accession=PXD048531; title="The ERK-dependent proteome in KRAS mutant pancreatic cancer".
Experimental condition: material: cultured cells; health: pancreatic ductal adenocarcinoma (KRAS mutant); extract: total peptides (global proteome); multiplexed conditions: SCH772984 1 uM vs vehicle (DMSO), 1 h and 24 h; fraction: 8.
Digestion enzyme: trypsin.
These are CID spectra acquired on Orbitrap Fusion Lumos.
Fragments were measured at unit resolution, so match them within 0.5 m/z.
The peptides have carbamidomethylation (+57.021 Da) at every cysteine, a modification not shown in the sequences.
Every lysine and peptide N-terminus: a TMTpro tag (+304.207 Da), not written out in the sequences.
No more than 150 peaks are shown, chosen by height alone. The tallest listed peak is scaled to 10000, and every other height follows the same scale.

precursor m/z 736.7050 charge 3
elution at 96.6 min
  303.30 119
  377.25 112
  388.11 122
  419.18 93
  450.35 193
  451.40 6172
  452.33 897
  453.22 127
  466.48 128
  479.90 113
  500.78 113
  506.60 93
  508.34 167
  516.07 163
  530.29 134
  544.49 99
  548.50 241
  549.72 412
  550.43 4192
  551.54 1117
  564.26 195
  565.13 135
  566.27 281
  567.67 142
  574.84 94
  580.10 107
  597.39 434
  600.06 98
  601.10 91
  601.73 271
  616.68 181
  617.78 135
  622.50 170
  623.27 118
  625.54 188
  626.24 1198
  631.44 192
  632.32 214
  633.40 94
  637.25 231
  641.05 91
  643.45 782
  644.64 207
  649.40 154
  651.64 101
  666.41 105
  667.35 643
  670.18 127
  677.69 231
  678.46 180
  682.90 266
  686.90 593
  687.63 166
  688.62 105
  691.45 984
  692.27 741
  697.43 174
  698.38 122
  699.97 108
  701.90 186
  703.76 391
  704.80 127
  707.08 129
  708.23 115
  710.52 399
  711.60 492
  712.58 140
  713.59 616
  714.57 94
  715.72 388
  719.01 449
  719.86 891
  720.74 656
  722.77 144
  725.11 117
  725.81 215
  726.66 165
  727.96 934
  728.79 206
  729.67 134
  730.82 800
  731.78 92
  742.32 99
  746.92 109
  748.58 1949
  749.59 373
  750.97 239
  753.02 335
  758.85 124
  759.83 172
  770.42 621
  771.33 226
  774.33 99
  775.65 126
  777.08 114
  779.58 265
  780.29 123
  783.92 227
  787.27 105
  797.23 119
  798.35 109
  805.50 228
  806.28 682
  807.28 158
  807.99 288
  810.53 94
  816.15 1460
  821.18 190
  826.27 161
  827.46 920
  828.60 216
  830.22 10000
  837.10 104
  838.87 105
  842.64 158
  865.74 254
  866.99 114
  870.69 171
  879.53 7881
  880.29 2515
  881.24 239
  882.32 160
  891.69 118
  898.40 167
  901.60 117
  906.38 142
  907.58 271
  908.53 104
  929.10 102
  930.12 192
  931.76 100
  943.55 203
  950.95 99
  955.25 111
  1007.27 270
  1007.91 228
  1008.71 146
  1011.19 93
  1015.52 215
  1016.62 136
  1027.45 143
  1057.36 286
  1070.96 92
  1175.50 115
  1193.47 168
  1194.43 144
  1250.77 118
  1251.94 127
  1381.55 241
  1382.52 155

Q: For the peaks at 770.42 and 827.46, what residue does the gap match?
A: The difference is 57.04, which corresponds to glycine (G), residue mass 57.02.

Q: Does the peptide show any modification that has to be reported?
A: Modifications to report: none.

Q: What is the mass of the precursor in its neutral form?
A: That works out to 2207.093 Da: (m/z − 1.00728) × 3.

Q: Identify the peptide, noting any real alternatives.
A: NSWGEEWGMGGYVK
Chance of being right: 0.99

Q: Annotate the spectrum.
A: y1 = 451.40, y1 isotope = 452.33, y2 = 550.43, y2 isotope = 551.54, b7^2 = 597.39, b8^2 = 626.24, b9^2 = 691.45, y3 = 713.59, y3 isotope = 714.57, b10^2 = 719.86, b11^2 = 748.58, y4 = 770.42, y4 isotope = 771.33, y5 = 827.46, y5 isotope = 828.60, b12^2 = 830.22, b13^2 = 879.53, y7 = 1015.52, y7 isotope = 1016.62, b9 = 1381.55, b9 isotope = 1382.52